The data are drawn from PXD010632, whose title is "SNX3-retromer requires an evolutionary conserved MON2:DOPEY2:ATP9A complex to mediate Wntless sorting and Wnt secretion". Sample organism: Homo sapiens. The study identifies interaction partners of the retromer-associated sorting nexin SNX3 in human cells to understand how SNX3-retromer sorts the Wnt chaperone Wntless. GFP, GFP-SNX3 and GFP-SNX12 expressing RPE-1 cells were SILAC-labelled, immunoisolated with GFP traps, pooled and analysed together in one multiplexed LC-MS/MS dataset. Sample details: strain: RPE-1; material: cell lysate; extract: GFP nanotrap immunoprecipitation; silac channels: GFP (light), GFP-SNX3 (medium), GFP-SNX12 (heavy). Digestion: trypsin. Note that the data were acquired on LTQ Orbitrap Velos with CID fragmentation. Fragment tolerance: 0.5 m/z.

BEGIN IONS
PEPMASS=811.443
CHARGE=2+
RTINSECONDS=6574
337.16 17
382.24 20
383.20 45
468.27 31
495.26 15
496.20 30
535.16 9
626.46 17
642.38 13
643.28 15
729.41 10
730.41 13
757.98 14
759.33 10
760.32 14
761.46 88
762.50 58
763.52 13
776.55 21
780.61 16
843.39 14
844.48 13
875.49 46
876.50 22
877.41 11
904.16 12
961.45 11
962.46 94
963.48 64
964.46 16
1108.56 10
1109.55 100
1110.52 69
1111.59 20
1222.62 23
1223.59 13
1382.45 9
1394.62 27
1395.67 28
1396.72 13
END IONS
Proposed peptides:
1. QVGDIFSNPETVLAK[Label:2H(4)] [high, 99%]
Elemental formula: C72H112[2H]4N18O24
Monoisotopic mass: 1620.8661 Da
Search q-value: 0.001
Organism: Homo sapiens
Observed mass: 1620.871 Da
Order not shown by the fragments: Q1-V2, G3-D4, P9-E10, T11-K15
What each peak is:
535.16: y(5)
761.46: y(7) +PE
875.49: y(8) +N
962.46: y(9) +S
1109.55: y(10) +F
1222.62: y(11) +I
1394.62: y(13) +GD
382.24: b(4)-H2O
495.26: b(5)-H2O
496.20: b(5)-NH3
642.38: b(6)-H2O
643.28: b(6)-NH3
843.39: b(8)-H2O
876.50: y(8) M+1
963.48: y(9) M+1
1110.52: y(10) M+1
1223.59: y(11) M+1
1395.67: y(13) M+1